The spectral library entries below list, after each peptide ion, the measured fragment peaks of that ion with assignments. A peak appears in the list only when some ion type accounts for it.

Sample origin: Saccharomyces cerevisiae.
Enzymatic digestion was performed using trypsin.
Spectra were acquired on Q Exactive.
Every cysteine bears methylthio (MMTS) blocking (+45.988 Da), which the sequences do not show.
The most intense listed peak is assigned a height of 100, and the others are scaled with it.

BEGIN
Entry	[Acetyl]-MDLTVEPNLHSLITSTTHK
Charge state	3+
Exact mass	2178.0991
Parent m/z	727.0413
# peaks
173.128 Th, 47 internal TV-28
174.058 Th, 77 b1
187.144 Th, 12 internal LT-28
197.127 Th, 11 internal LT-18
199.181 Th, 8 internal LI-28
201.123 Th, 86 internal TV
212.103 Th, 33 internal PN
215.139 Th, 12 internal LT
227.175 Th, 11 internal LI
229.118 Th, 34 internal DL
266.160 Th, 16 y2-18
284.169 Th, 16 y2
289.085 Th, 77 b2
312.155 Th, 42 internal DLT-18
325.186 Th, 9 internal PNL
330.166 Th, 13 internal DLT
374.175 Th, 36 a3
402.169 Th, 46 b3
485.207 Th, 77 b4-18
503.216 Th, 39 b4
674.348 Th, 17 y6
715.896 Th, 29 y13-18(2+)
724.891 Th, 79 y13(2+)
725.395 Th, 100 y13(2+) 13C
780.411 Th, 45 y14-18(2+)
787.433 Th, 33 y7
889.472 Th, 29 y16(2+)
889.976 Th, 49 y16(2+) 13C
900.515 Th, 29 y8
987.551 Th, 64 y9
1124.605 Th, 48 y10
1448.785 Th, 17 y13
END
Conf.: 0.99

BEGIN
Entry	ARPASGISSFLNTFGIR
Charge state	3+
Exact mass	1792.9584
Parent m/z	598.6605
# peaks
141.101 Th, 7 internal PA-28
169.097 Th, 11 internal PA
171.112 Th, 9 internal GI
175.071 Th, 8 internal SS
175.118 Th, 36 y1
183.112 Th, 7 internal IS-18
201.122 Th, 12 internal IS
211.120 Th, 7 b2-17
258.144 Th, 9 internal SGI
345.223 Th, 9 y3
414.219 Th, 7 b9(2+)
492.291 Th, 11 y4
540.290 Th, 51 b6
593.338 Th, 31 y5
653.372 Th, 36 b7
689.375 Th, 11 y6-18
690.359 Th, 26 y6-17
707.382 Th, 100 y6
803.442 Th, 11 y7-17
809.427 Th, 30 b9-18
820.464 Th, 62 y7
827.430 Th, 29 b9
946.502 Th, 33 a10
967.535 Th, 22 y8
974.503 Th, 45 b10
END
Conf.: 0.99

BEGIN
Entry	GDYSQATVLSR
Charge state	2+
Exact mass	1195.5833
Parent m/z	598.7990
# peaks
84.045 Th, 11 immonium Q-17
86.097 Th, 64 immonium L/I
101.071 Th, 12 immonium Q
112.087 Th, 4 immonium R-17
136.075 Th, 100 immonium Y
145.061 Th, 2 a2
155.081 Th, 3 internal AT-18
173.056 Th, 3 b2
173.092 Th, 3 internal AT
175.119 Th, 19 y1
216.098 Th, 7 internal SQ
223.108 Th, 7 internal YS-28
233.093 Th, 3 internal YS-18
245.125 Th, 4 y2-17
251.101 Th, 13 internal YS
262.151 Th, 11 y2
279.095 Th, 2 internal DY
336.119 Th, 7 b3
375.236 Th, 14 y3
378.726 Th, 2 y7-18(2+)
405.137 Th, 4 b4-18
423.149 Th, 3 b4
474.303 Th, 15 y4
575.351 Th, 33 y5
646.387 Th, 51 y6
774.444 Th, 32 y7
861.475 Th, 40 y8
END
Conf.: 0.99